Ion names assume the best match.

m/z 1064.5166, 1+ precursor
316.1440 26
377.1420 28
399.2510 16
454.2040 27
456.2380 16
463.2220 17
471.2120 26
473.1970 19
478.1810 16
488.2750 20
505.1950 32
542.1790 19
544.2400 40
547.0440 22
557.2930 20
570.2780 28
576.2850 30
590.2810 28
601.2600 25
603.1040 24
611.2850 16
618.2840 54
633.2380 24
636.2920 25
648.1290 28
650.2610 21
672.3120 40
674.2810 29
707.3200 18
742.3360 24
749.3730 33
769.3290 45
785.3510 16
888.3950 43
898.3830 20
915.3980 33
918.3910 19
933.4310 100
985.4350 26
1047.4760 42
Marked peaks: 316.1440 b3, 377.1420 int(DNF), 456.2380 int(VLQD), 471.2120 int(LQDN), 505.1950 int(QDNF), 557.2930 b5, 618.2840 y5-H2O, 636.2920 y5, 672.3120 b6, 749.3730 y6, 769.3290 b7-NH3, 915.3980 b8-H2O, 933.4310 b8, 1047.4760 p-NH3
Proposed sequence: SEVLQDNFL - 99%
Elemental formula: C47H73N11O17 | Calculated monoisotopic mass: 1063.5186 Da | Share of listed intensity explained: 46% | Cleavages seen: 5 of 8 | Protein match: Interferon-induced protein 44-like (IFI44L, Q53G44) | Species: Homo sapiens | Measured neutral mass: 1063.509 Da

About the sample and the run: Species of origin: Homo sapiens. Sample conditions: material: pleural effusion cells; clinical group: epithelioid malignant pleural mesothelioma; extract: HLA class I peptides (W6/32 immunoprecipitation). Undigested sample; no protease applied. The instrument was Bruker Daltonics timsTOF series.